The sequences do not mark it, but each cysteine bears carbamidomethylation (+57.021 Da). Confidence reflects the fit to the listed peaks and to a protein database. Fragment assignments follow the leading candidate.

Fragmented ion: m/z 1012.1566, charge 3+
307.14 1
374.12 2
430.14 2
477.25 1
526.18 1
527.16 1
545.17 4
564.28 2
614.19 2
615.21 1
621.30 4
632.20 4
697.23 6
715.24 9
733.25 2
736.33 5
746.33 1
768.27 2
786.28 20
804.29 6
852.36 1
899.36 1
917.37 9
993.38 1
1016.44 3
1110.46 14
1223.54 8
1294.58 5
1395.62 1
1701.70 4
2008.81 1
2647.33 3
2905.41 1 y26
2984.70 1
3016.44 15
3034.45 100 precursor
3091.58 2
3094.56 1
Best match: ESGDHEEEDKEIAALEGERPLPVEVEK, probability 60%
Measured neutral mass: 3033.448 Da

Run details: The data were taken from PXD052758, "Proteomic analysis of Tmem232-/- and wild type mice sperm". Species sampled: Mus musculus. Recorded for this sample: material: sperm from caudal epididymis; time: 8 weeks old; multiplexed genotypes: Tmem232 knockout and wild type. Proteolysis: trypsin. Spectra from timsTOF Pro. Fragments with a clear isotope pattern were recalculated as singly charged ions.